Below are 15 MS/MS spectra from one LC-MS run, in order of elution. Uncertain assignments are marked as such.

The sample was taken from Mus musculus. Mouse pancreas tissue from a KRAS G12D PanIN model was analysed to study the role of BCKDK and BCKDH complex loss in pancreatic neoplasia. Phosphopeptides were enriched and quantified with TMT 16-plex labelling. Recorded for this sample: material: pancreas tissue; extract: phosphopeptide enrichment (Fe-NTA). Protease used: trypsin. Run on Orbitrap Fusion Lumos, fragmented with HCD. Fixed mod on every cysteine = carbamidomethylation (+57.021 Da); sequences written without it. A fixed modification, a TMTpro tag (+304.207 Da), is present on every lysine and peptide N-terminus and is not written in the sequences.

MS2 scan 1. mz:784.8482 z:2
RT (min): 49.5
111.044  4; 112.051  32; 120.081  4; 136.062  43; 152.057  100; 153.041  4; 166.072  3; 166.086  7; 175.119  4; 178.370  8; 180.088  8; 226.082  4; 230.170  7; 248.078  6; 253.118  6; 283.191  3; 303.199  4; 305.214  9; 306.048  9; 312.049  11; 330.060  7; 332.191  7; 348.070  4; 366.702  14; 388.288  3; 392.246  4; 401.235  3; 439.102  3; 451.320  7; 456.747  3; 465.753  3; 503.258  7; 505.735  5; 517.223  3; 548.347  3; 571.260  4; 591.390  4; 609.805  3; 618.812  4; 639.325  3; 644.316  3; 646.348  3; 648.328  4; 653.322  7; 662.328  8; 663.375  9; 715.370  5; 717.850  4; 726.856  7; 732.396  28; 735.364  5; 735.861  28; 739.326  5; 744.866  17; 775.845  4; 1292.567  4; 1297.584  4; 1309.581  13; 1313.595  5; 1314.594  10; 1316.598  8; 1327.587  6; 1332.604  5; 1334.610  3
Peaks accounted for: 120.081 immonium F | 166.086 y1 | 253.118 y2 | 305.214 tag ion | 392.246 b1 | 465.753 b6-H3PO4^2 | 505.735 b6-H2O^2 | 548.347 b2 | 609.805 b10-H3PO4^2 | 646.348 b3-NH3 | 653.322 b11-H3PO4^2 | 663.375 b3 | 732.396 b4-H3PO4 | 735.861 parent-H3PO4^2 | 739.326 y8 | 775.845 parent-H2O^2
Candidate sequences: {"SRDS[Phospho]PTGSSGSF": "firm, 99%"}
Modifications: phosphorylation on S4 | Molecular formula: C55[13C]7H99N16[15N]2O27P | Monoisotopic mass: 1567.6840 Da | Matched intensity: 23%

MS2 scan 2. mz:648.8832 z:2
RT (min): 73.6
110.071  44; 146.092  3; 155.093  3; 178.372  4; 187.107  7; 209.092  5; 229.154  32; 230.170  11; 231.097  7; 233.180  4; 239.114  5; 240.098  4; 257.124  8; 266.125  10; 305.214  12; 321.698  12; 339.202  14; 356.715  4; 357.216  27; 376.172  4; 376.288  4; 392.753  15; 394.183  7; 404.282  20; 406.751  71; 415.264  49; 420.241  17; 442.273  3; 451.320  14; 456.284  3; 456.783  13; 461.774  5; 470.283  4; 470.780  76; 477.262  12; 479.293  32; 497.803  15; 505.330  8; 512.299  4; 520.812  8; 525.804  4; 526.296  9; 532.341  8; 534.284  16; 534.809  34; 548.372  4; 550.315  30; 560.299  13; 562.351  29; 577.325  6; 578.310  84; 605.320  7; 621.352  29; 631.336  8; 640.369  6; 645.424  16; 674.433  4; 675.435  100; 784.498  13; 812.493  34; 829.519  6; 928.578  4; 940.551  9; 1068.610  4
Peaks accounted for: 110.071 immonium H | 229.154 y2 | 257.124 internal QQ | 266.125 internal HQ | 305.214 tag ion | 339.202 y3-H2O | 357.216 y3 | 376.288 a1 | 394.183 internal HQQ | 404.282 b1 | 406.751 b5^2 | 461.774 b6-H2O^2 | 470.780 b6^2 | 505.330 b2 | 525.804 b7-H2O^2 | 526.296 b7-NH3^2 | 534.809 b7^2 | 562.351 b3 | 640.369 parent-NH3^2 | 675.435 b4 | 784.498 a5 | 812.493 b5 | 940.551 b6 | 1068.610 b7
Candidate sequences: {"VTGLHQQPL": "firm, 99%"}
Modifications: only the fixed ones | Molecular formula: C52[13C]7H98N14[15N]2O16 | Monoisotopic mass: 1295.7522 Da | Matched intensity: 54%

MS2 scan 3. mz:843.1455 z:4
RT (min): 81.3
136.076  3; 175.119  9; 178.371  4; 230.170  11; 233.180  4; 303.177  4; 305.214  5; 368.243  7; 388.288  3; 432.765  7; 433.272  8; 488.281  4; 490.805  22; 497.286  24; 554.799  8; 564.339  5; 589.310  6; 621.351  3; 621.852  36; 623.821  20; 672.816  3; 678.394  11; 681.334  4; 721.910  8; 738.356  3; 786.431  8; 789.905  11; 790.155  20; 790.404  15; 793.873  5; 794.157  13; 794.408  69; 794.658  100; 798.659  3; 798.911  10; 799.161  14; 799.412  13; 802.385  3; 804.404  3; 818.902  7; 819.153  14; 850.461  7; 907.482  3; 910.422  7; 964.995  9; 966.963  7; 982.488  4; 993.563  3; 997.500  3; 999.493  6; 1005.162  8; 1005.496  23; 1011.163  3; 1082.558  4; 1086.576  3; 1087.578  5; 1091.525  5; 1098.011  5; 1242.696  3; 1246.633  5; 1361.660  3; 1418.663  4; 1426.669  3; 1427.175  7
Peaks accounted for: no assignments
Candidate sequences: unidentified

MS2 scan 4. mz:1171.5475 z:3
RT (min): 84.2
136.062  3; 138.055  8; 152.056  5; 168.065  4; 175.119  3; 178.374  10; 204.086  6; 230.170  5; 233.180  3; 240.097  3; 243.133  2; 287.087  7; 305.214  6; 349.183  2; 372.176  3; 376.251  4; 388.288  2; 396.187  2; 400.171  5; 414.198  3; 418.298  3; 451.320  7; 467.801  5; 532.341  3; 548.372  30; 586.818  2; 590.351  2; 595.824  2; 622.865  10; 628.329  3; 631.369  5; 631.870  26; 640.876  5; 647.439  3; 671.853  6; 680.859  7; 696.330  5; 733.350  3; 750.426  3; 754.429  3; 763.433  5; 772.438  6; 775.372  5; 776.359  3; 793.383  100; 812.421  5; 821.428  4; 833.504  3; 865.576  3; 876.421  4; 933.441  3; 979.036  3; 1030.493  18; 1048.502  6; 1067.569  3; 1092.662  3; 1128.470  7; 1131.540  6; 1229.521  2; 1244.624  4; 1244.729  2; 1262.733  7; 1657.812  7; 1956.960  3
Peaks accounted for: 175.119 y1 | 305.214 tag ion | 349.183 y3 | 376.251 b1 | 414.198 internal PGSTA | 467.801 b4-H3PO4^2 | 586.818 b6-H2O^2 | 590.351 b7-H3PO4^2 | 595.824 b6^2 | 680.859 b8-H3PO4^2 | 696.330 y6 | 775.372 y7-H2O | 776.359 y7-NH3 | 793.383 y7 | 865.576 b3 | 876.421 y8-H3PO4 | 933.441 y9-H3PO4 | 1030.493 y10-H3PO4 | 1092.662 b6-H3PO4 | 1128.470 y10 | 1131.540 y11-H3PO4 | 1229.521 y11 | 1244.624 y12-H3PO4 | 1657.812 y17-H3PO4 | 1956.960 y20-H3PO4
Candidate sequences: {"AGKS[Phospho]GTST[Phospho]PTTPGSTAITPGT[Phospho]PPSYSSR": "fair, 65%", "AGKS[Phospho]GTSTPTT[Phospho]PGSTAITPGT[Phospho]PPSYSSR": "speculative, 15%", "AGKS[Phospho]GTS[Phospho]TPTTPGSTAITPGT[Phospho]PPSYSSR": "speculative, 5%"}
The fragments leave the site open.

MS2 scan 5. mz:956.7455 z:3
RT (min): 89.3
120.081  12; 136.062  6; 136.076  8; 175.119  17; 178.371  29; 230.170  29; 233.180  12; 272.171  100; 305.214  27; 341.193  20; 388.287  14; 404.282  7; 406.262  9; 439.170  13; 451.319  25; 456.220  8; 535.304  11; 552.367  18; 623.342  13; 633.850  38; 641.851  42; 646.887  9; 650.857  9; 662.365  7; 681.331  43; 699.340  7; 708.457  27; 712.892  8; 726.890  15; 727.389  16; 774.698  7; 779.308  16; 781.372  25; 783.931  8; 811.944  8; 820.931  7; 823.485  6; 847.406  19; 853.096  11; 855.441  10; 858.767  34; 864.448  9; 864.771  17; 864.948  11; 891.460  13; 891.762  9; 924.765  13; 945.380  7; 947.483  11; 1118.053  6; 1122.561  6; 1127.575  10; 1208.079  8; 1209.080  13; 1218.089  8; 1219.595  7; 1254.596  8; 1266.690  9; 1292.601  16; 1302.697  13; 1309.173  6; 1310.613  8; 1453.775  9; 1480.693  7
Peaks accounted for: 120.081 immonium F | 175.119 y1 | 272.171 y2 | 305.214 tag ion | 341.193 y3-H3PO4 | 406.262 b1 | 439.170 y3 | 456.220 y4-H3PO4 | 535.304 b2 | 641.851 b6-H3PO4^2 | 681.331 y6-H3PO4 | 779.308 y6 | 781.372 b4 | 820.931 b9-H3PO4^2 | 864.448 b10-H3PO4^2 | 864.948 b10-H3PO4^2 M+1 | 945.380 y8-H3PO4
Candidate sequences: {"TEMDKS[Phospho]PFNSPS[Phospho]PQDS[Phospho]PR": "good, 85%", "TEMDKSPFNS[Phospho]PS[Phospho]PQDS[Phospho]PR": "speculative, 10%"}
The fragments leave the site open.
Modifications: phosphorylation on S6, phosphorylation on S12 and phosphorylation on S16 | Molecular formula: C100[13C]14H183N26[15N]4O47P3S | Monoisotopic mass: 2867.2137 Da | Matched intensity: 39%

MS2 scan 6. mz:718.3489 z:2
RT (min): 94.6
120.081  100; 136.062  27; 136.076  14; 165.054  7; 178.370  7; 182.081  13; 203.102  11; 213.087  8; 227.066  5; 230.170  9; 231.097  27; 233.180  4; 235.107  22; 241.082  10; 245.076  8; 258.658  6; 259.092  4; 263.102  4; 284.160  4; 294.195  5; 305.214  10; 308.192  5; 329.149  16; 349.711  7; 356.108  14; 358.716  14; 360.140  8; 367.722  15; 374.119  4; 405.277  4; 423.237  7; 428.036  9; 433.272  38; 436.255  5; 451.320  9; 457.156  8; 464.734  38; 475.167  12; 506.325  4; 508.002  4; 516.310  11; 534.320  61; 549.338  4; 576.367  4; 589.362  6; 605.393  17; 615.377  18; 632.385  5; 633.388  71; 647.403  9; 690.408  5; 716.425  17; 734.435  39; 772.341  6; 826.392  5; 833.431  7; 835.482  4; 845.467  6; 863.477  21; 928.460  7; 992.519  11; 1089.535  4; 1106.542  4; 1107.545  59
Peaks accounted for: 120.081 immonium F | 136.076 immonium Y | 182.081 y1 | 203.102 internal TE-CO | 213.087 internal TE-H2O | 227.066 internal ED-H2O | 231.097 internal TE | 235.107 internal DF-CO | 241.082 internal EE-H2O | 245.076 internal ED | 259.092 internal EE | 263.102 internal DF | 305.214 tag ion | 329.149 y2 | 356.108 internal EED-H2O | 360.140 internal TEE | 374.119 internal EED | 405.277 a1 | 433.272 b1 | 475.167 internal TEED | 506.325 a2 | 516.310 b2-H2O | 534.320 b2 | 605.393 a3 | 615.377 b3-H2O | 633.388 b3 | 716.425 b4-H2O | 734.435 b4 | 835.482 a5 | 845.467 b5-H2O | 863.477 b5 | 992.519 b6 | 1089.535 b7-H2O | 1107.545 b7
Candidate sequences: {"QTVTEEDFY": "firm, 99%"}
Modifications: only the fixed ones | Molecular formula: C58[13C]7H95N11[15N]2O23 | Monoisotopic mass: 1434.6839 Da | Matched intensity: 73%

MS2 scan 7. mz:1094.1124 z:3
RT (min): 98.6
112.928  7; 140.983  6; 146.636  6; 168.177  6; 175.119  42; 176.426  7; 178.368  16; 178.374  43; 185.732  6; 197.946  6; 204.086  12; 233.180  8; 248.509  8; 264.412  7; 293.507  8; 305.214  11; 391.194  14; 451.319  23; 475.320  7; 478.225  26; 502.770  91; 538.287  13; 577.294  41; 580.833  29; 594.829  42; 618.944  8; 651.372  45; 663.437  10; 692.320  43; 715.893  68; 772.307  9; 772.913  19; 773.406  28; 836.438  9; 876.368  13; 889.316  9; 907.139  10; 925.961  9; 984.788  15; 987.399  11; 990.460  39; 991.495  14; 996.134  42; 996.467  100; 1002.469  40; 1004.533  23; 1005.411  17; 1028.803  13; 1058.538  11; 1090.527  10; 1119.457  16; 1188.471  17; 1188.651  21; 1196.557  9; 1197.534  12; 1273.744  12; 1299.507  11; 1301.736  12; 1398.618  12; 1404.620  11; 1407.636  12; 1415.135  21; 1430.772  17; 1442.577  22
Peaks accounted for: 175.119 y1 | 305.214 tag ion | 391.194 y3 | 475.320 b2 | 478.225 y4 | 502.770 b6^2 | 538.287 b7^2 | 577.294 y5 | 594.829 b8^2 | 651.372 b9^2 | 692.320 y6 | 715.893 b10^2 | 772.913 b11^2 | 876.368 y8-H3PO4 | 1004.533 b6 | 1005.411 y9-H3PO4 | 1058.538 b7-NH3 | 1119.457 y10-H3PO4 | 1188.651 b8 | 1273.744 a9 | 1301.736 b9 | 1430.772 b10
Candidate sequences: {"GIREEDALLENGS[Phospho]QS[Phospho]NES[Phospho]DDVSTDR": "good, 95%"}
Modifications: phosphorylation on S13, phosphorylation on S15 and phosphorylation on S18 | Molecular formula: C115[13C]7H202N35[15N]2O62P3 | Monoisotopic mass: 3279.3179 Da | Matched intensity: 46%

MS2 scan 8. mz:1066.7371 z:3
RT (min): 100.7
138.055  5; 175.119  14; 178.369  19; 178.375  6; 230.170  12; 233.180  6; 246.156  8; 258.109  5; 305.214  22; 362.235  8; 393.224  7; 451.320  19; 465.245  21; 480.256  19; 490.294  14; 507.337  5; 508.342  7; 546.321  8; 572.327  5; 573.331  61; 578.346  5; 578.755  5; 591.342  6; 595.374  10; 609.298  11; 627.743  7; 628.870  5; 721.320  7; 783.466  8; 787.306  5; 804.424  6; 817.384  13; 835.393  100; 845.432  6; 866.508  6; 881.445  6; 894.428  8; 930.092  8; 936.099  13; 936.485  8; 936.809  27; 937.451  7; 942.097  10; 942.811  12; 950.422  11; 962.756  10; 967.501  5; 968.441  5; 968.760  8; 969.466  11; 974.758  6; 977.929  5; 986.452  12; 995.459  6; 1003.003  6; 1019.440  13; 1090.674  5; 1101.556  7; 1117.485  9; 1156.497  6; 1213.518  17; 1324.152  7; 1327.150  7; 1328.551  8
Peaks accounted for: 175.119 y1 | 246.156 y2 | 305.214 tag ion | 362.235 b1 | 393.224 y3 | 480.256 y4 | 490.294 b2 | 573.331 b3-H3PO4 | 578.755 y10-H3PO4^2 | 609.298 y5 | 627.743 y10^2 | 721.320 y6-NH3 | 783.466 b5-H3PO4 | 817.384 y7-H2O | 835.393 y7 | 881.445 b5 | 950.422 y8 | 1019.440 y9-H3PO4 | 1156.497 y10-H3PO4 | 1213.518 y11-H3PO4 | 1328.551 y12-H3PO4
Candidate sequences: {"GQT[Phospho]PLT[Phospho]EGS[Phospho]EDLDGHS[Phospho]DPEESFAR": "good, 90%"}
Modifications: phosphorylation on T3, phosphorylation on T6, phosphorylation on S9 and phosphorylation on S16 | Molecular formula: C114[13C]7H189N31[15N]2O60P4 | Monoisotopic mass: 3197.1879 Da | Matched intensity: 50%

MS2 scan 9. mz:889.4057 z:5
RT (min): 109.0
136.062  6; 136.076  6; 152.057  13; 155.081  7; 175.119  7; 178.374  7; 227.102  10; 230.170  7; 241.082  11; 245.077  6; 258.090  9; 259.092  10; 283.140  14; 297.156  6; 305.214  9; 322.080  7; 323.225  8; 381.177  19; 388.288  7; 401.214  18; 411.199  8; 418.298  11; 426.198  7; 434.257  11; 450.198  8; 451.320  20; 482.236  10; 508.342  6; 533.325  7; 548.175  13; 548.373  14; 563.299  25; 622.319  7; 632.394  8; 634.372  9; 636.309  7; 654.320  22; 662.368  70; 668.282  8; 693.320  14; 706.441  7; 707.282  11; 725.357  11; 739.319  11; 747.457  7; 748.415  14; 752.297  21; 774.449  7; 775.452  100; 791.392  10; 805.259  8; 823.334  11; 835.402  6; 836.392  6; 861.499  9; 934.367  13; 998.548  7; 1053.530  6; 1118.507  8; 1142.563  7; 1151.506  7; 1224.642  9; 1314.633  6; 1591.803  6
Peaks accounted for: 155.081 internal PG | 175.119 y1 | 227.102 internal PE | 258.090 internal PC | 283.140 internal PGQ | 297.156 internal QAP | 305.214 tag ion | 322.080 internal PGS[Phospho] | 381.177 internal PGPE | 401.214 y3 | 411.199 internal PGQQ | 426.198 internal PAQE | 434.257 b1 | 482.236 internal PGQQA | 548.175 internal PGS[Phospho]PE | 563.299 b2 | 634.372 a3 | 654.320 y6-H3PO4 | 662.368 b3 | 668.282 internal PCPGQQ | 725.357 y7-H3PO4 | 747.457 a4 | 752.297 y6 | 775.452 b4 | 823.334 y7 | 836.392 y15-H2O^2 | 934.367 y8-NH3 | 998.548 b7-H3PO4 | 1053.530 y10-H3PO4 | 1142.563 y22-H3PO4^2 | 1151.506 y10 | 1224.642 b9-H3PO4 | 1591.803 y15-H3PO4
Candidate sequences: {"EEVIPGS[Phospho]PEPCPGQQAPGPEPSQPAQELTVQAPSS[Phospho]PER isolated at M+1": "speculative, 30%", "EEVIPGS[Phospho]PEPCPGQ[Deamidated]QAPGPEPSQPAQELTVQAPS[Phospho]SPER": "speculative, 25%", "EEVIPGS[Phospho]PEPCPGQQ[Deamidated]APGPEPSQPAQELTVQAPS[Phospho]SPER": "speculative, 25%", "EEVIPGS[Phospho]PEPCPGQQAPGPEPSQ[Deamidated]PAQELTVQAPS[Phospho]SPER": "speculative, 5%", "another sequence or form": "speculative, 15%"}

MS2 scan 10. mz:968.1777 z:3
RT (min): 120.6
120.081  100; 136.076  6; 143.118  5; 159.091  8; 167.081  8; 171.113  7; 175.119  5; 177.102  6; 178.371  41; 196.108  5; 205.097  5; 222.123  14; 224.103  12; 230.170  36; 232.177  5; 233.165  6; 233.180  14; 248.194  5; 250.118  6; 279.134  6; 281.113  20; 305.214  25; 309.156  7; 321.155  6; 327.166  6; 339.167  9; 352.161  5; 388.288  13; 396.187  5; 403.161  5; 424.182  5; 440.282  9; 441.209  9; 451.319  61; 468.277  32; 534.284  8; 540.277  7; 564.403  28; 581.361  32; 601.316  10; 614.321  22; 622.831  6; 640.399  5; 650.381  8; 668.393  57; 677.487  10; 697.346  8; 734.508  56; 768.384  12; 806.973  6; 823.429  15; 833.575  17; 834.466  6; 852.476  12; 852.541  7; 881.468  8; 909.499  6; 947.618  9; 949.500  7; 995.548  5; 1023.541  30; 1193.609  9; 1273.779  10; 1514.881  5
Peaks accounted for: 136.076 immonium Y | 143.118 internal GL-CO | 171.113 internal GL | 305.214 tag ion | 309.156 internal PTQ-H2O | 327.166 internal PTQ | 339.167 internal PPGS | 440.282 a1 | 441.209 internal PTQN | 451.319 y1 | 468.277 b1 | 540.277 internal PTQNV | 564.403 y2 | 581.361 b2 | 640.399 a3 | 650.381 b3-H2O | 668.393 b3 | 677.487 y3 | 734.508 y4 | 833.575 y5 | 834.466 b5-H2O | 852.476 b5 | 909.499 b6 | 947.618 y6 | 995.548 a7 | 1023.541 b7 | 1193.609 b9-H3PO4 | 1273.779 y9 | 1514.881 y12
Candidate sequences: {"YLSPSGNTS[Phospho]PPGSPTQNVGLLK": "fair, 80%", "YLSPSGNT[Phospho]SPPGSPTQNVGLLK": "speculative, 10%", "YLSPSGNTSPPGS[Phospho]PTQNVGLLK": "speculative, 5%"}
The fragments leave the site open.

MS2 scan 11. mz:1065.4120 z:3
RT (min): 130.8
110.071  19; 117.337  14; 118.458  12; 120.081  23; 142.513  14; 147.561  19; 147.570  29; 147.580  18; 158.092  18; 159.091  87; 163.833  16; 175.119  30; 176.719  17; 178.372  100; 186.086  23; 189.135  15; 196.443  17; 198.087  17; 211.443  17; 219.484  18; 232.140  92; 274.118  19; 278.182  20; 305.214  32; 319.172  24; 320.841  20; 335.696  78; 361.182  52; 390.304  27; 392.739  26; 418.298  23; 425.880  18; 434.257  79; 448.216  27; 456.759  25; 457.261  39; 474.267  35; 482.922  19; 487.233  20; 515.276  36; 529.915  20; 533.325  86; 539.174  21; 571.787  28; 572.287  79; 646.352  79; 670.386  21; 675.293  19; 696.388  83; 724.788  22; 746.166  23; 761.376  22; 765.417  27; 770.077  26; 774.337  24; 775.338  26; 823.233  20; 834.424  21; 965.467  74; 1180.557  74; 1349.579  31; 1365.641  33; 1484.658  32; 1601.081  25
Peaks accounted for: 120.081 immonium F | 158.092 y1-NH3 | 159.091 immonium W | 175.119 y1 | 186.086 internal GQ | 232.140 y2 | 305.214 tag ion | 361.182 y3 | 434.257 b1 | 474.267 y4 | 533.325 b2 | 646.352 y6 | 696.388 b3 | 761.376 y7 | 765.417 b4-H3PO4 | 965.467 y9 | 1180.557 y11 | 1365.641 y13
Candidate sequences: {"EVYS[Phospho]S[Phospho]DS[Phospho]ESDWGQSQGFDTAIEGR": "speculative, 30%", "EVYS[Phospho]SDS[Phospho]ES[Phospho]DWGQSQGFDTAIEGR": "speculative, 25%", "EVYS[Phospho]S[Phospho]DSES[Phospho]DWGQSQGFDTAIEGR": "speculative, 25%", "EVYSS[Phospho]DS[Phospho]ES[Phospho]DWGQSQGFDTAIEGR": "speculative, 15%"}
The fragments leave the site open.

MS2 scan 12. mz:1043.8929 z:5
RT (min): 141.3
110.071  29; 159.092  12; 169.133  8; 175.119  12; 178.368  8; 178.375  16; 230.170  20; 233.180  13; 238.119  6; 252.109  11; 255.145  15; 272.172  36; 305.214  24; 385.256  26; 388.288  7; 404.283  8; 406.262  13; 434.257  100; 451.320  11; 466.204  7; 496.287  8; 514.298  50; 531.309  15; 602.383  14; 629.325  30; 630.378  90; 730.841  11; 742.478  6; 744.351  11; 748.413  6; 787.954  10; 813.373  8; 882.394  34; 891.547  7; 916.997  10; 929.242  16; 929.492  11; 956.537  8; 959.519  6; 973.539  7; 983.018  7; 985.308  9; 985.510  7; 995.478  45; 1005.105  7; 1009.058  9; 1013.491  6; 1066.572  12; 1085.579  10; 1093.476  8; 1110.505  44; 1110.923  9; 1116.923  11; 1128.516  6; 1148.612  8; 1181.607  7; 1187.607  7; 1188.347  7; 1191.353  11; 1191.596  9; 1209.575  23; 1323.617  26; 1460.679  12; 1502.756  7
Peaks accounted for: 110.071 immonium H | 175.119 y1 | 252.109 internal HN | 255.145 y2-NH3 | 272.172 y2 | 305.214 tag ion | 385.256 y3 | 406.262 a1 | 434.257 b1 | 466.204 internal HNVD | 496.287 y4-H2O | 514.298 y4 | 531.309 b2 | 602.383 a3 | 629.325 y5 | 630.378 b3 | 744.351 y6 | 748.413 internal EGKE | 787.954 b10^2 | 813.373 y7-H3PO4 | 916.997 b12^2 | 956.537 b7 | 973.539 b13^2 | 1009.058 b14^2 | 1013.491 y9-H3PO4 | 1066.572 b15^2 | 1085.579 b8 | 1128.516 y10-H3PO4
Candidate sequences: {"EPVPSAAEGKEELADENKS[Phospho]LEET[Phospho]LHNVDLSS[Phospho]DDELPR": "fair, 80%", "EPVPSAAEGKEELADENKS[Phospho]LEET[Phospho]LHNVDLS[Phospho]SDDELPR": "speculative, 15%"}
The fragments leave the site open.

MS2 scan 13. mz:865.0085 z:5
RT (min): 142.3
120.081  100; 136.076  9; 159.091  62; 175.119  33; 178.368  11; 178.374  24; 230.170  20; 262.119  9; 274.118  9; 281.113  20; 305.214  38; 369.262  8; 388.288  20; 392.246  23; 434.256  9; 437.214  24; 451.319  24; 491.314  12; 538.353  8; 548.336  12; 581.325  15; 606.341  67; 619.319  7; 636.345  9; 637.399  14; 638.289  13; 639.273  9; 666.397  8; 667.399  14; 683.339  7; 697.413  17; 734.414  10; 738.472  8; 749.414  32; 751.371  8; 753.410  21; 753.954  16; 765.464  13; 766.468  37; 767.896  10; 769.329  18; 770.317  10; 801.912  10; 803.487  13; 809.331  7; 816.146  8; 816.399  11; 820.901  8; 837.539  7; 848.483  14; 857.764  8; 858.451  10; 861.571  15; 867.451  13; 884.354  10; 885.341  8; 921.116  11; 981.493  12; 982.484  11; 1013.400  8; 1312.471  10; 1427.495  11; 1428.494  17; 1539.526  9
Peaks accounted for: 120.081 immonium F | 136.076 immonium Y | 159.091 immonium W | 175.119 y1 | 305.214 tag ion | 434.256 b1 | 581.325 b2 | 619.319 y5-NH3 | 636.345 y5 | 749.414 b4 | 751.371 y6 | 848.483 b5
Candidate sequences: {"EFPAVPYSAWDFNDNKCNGEIDNYNDAYQVR isolated at M+1": "speculative, 25%", "EFPAVPYSAWDFNDNKCN[Deamidated]GEIDNYNDAYQVR": "speculative, 20%", "another sequence or form": "tentative, 55%"}
The 1 Da shift has two readings: isotope or deamidation.

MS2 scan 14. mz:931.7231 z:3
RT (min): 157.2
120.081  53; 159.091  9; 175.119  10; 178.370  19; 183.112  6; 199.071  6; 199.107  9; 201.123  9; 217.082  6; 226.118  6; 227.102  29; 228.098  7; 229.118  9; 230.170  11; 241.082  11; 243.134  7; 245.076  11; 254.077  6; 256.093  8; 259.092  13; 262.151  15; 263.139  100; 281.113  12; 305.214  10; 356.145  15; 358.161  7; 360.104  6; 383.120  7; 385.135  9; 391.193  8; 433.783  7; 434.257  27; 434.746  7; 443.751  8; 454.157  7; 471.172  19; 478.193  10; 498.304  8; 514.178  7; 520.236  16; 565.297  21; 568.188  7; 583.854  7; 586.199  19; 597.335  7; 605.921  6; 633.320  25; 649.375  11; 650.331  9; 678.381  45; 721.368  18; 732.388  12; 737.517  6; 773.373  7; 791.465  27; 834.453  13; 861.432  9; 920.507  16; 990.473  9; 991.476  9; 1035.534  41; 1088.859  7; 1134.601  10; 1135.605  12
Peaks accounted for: 120.081 immonium F | 263.139 y2 | 305.214 tag ion | 356.145 internal EEP | 358.161 internal LED | 360.104 internal EDD | 434.257 b1 | 471.172 internal PEED | 565.297 b2 | 586.199 internal PEEDD | 678.381 b3 | 791.465 b4 | 920.507 b5 | 1035.534 b6 | 1134.601 b7 | 1135.605 b7 M+1
Candidate sequences: {"EMLLEDVGS[Phospho]EEEPEEDDEAPF": "good, 90%"}
Modifications: phosphorylation on S9 | Molecular formula: C109[13C]7H175N22[15N]2O51PS | Monoisotopic mass: 2792.1472 Da | Matched intensity: 47%

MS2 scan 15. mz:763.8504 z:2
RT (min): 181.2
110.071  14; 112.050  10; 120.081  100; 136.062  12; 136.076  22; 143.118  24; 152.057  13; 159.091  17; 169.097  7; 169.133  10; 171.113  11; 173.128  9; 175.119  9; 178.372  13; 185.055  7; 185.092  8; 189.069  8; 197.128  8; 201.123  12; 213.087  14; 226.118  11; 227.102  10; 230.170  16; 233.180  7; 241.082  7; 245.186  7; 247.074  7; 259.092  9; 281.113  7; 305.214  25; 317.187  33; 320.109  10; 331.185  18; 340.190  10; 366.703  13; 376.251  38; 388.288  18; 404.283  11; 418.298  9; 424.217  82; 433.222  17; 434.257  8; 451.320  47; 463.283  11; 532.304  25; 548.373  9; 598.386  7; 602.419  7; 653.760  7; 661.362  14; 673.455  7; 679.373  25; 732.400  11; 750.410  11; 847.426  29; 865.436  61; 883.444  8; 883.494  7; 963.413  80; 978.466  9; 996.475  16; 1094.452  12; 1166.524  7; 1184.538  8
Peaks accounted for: 120.081 immonium F | 245.186 y2 | 305.214 tag ion | 320.109 internal MMG | 376.251 b1 | 463.283 b2 | 532.304 b3-H3PO4 | 679.373 b4-H3PO4 | 750.410 b5-H3PO4 | 865.436 b6-H3PO4 | 963.413 b6 | 996.475 b7-H3PO4 | 1094.452 b7 | 1184.538 b9-H3PO4
Candidate sequences: {"ASS[Phospho]FADMMGIL": "firm, 98%"}
Modifications: phosphorylation on S3 | Molecular formula: C57[13C]7H105N12[15N]2O22PS2 | Monoisotopic mass: 1525.6882 Da | Matched intensity: 38%